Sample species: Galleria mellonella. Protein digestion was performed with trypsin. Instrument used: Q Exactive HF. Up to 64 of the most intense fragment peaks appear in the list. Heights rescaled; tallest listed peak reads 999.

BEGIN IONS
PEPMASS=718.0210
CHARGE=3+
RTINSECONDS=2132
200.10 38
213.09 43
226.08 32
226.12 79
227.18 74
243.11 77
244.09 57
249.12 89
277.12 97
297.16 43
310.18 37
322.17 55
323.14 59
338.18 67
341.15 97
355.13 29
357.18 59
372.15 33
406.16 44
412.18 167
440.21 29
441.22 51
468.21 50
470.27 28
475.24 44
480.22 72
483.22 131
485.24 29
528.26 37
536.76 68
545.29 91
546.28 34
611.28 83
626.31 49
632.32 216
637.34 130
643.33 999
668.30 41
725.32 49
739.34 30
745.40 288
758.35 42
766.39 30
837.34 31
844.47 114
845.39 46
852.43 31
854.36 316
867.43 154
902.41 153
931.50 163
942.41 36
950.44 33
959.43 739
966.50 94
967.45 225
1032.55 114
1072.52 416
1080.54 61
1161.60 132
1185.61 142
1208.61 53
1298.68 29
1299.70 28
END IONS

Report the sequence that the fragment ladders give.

For the precursor at m/z 718.0210 in charge state 3+, the neutral mass is 2151.041 Da.

y series (read from the C-terminus; start 19.018, water plus a proton):
y2 338.18: +319.16 = possibly R + Y
y3 475.24: +137.06 = H
y4 546.28: +71.04 = A
y5 643.33: +97.05 = P
y6 758.35: +115.02 = D
y7 845.39: +87.04 = S
y8 902.41: +57.02 = G
y9 959.43: +57.02 = G
y10 1072.52: +113.09 = L/I
y11 1185.61: +113.09 = L/I
y12 1298.68: +113.07 = L/I
Subtracting the last y ion from MH+: 853.37 = a gap, left open

From the N-terminus, the b series, with one proton (1.007) as its origin:
b2 213.09: +212.08 = possibly D + P
b3 341.15: +128.06 = Q
b4 412.18: +71.03 = A
b5 483.22: +71.04 = A
b6 611.28: +128.06 = Q
b7 668.30: +57.02 = G
b8 725.32: +57.02 = G
b9 854.36: +129.04 = E
b10 967.45: +113.09 = L/I
b11 1080.54: +113.09 = L/I

Together the steps give [212.08]QAAQGGELLLGGSDPAH[319.16], with each open stretch written as its mass. Read L as L or I.

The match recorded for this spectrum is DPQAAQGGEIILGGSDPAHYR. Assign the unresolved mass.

212.08: DP, 212.080 by calculation
319.16: YR, 319.164 by calculation
Its calculated mass is 2151.034 Da, and the precursor gives 2151.041.

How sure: very high
What each peak is:
m/z 643.33: y5
m/z 959.43: y9
m/z 1072.52: y10
m/z 854.36: b9
m/z 967.45: b10
m/z 412.18: b4
m/z 902.41: y8
m/z 1185.61: y11
m/z 483.22: b5
m/z 341.15: b3
m/z 611.28: b6
m/z 226.12: PQ internal
m/z 243.11: QGG internal
m/z 480.22: y9++
m/z 536.76: y10++
m/z 338.18: y2
m/z 1080.54: b11
m/z 323.14: b3-H2O
m/z 357.18: GGEI internal
m/z 244.09: GGE internal
m/z 322.17: y5++
m/z 626.31: y5-NH3
m/z 725.32: b8
m/z 845.39: y7
m/z 475.24: y3
m/z 213.09: b2
m/z 297.16: PQA internal
m/z 758.35: y6
m/z 668.30: b7
m/z 200.10: QA internal
m/z 528.26: y4-H2O
m/z 942.41: y9-NH3
m/z 546.28: y4
m/z 372.15: QGGE internal
m/z 226.08: GGE-H2O internal
m/z 837.34: b9-NH3
m/z 1298.68: y12
Likely interfering peptide: LLNQVTEPVMYK [z=2] - b2 227.18, y2 310.18, y3 441.22, y5 637.34, y7 867.43, y8 966.50, y10 1208.61